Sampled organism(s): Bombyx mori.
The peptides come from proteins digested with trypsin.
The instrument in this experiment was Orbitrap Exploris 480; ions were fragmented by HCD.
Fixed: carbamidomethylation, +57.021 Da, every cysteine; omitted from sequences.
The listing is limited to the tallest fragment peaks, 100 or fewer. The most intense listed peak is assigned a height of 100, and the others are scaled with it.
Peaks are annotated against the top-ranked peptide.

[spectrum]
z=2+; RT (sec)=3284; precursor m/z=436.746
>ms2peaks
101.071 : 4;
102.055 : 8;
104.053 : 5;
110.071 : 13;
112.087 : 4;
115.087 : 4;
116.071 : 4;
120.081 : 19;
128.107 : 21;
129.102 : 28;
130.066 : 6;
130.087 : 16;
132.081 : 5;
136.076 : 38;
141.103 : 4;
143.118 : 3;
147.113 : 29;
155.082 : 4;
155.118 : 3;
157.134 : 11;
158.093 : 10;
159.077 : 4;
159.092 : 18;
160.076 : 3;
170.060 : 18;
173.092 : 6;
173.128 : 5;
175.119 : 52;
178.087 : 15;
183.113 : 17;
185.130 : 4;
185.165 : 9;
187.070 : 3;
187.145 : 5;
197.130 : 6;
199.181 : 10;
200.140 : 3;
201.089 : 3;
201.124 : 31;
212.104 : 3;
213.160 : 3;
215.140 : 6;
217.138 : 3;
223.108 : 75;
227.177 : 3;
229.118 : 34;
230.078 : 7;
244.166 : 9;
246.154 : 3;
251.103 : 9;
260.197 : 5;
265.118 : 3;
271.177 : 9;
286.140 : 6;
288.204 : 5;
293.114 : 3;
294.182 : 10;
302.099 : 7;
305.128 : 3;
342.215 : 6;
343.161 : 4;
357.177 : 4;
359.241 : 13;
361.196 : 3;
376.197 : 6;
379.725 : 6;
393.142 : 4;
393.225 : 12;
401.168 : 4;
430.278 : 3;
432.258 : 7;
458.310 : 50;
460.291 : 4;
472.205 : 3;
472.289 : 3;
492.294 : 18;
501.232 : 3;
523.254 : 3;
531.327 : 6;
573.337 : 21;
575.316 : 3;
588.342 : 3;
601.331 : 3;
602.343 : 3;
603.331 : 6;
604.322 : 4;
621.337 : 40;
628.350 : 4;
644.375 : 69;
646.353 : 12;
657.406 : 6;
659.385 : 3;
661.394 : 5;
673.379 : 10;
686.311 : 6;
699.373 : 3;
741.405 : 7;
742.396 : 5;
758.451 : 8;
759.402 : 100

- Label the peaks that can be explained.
  175.119 is y1 +R, 288.204 is y2 +L, 359.241 is y3 +A, 458.310 is y4 +V, 573.337 is y5 +D, 644.375 is y6 +A, 759.402 is y7 +D, 229.118 is b2 +ID, 158.093 is y1-NH3, 271.177 is y2-NH3, 342.215 is y3-NH3, 201.124 is a2, 286.140 is internal ADV, 302.099 is internal DAD, 357.177 is internal ADVA, 401.168 is internal DADV, 112.087 is R-NH3 immonium

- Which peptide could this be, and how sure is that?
    IDADVALR, 99%

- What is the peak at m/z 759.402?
  It is y7 at m/z 759.402: the last 7 residues (DADVALR), charge 1+.

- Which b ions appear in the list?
  b2.

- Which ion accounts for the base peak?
  The signal at m/z 759.402 corresponds to y7, namely the last 7 residues (DADVALR), charge 1+.